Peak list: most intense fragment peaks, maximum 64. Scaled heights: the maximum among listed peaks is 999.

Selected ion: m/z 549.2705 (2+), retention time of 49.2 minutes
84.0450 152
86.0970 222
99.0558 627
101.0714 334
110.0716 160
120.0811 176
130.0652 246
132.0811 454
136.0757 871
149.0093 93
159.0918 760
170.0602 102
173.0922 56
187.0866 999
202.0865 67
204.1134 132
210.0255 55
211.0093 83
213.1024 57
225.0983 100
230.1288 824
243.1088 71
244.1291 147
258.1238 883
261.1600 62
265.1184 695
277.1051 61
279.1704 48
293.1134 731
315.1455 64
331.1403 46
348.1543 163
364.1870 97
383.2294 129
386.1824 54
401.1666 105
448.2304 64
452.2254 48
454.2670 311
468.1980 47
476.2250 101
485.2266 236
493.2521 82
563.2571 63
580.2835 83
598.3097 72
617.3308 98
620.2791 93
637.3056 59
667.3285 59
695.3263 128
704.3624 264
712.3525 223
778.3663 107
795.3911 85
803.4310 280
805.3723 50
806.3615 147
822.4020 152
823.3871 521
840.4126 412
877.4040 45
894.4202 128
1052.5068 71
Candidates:
1. AWQNLHSGW-[-0.9840] [99%]
Mods: amidation on the C-terminus
Elemental formula: C51H68N16O12
Calculated monoisotopic mass: 1096.5203 Da
Error: +5.6 ppm
Matched intensity: 40%
Bonds covered: 5 of 8
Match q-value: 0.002
Neutral mass: 1096.526 Da
Stretches of unproven order: A1-W2, H6-G8
Ion assignments: 258.1238 -> b2+ | 230.1288 -> a2+ | 159.0918 -> imm W | 823.3871 -> y7-NH3+ | 840.4126 -> y7+ | 101.0714 -> imm Q | 485.2266 -> y4+ | 712.3525 -> y6+ | 86.0970 -> imm L/I | 110.0716 -> imm H | 822.4020 -> y7-H2O+ | 84.0450 -> imm Q-NH3 | 204.1134 -> y1+ | 894.4202 -> b8+ | 695.3263 -> y6-NH3+ | 493.2521 -> internal-QNLH | 598.3097 -> y5+ | 386.1824 -> b3+ | 452.2254 -> internal-NLHS

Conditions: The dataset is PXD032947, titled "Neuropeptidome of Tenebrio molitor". Taxonomy: Tenebrio molitor. A protease was not used on the sample before the peptides were measured. Source instrument: Q Exactive.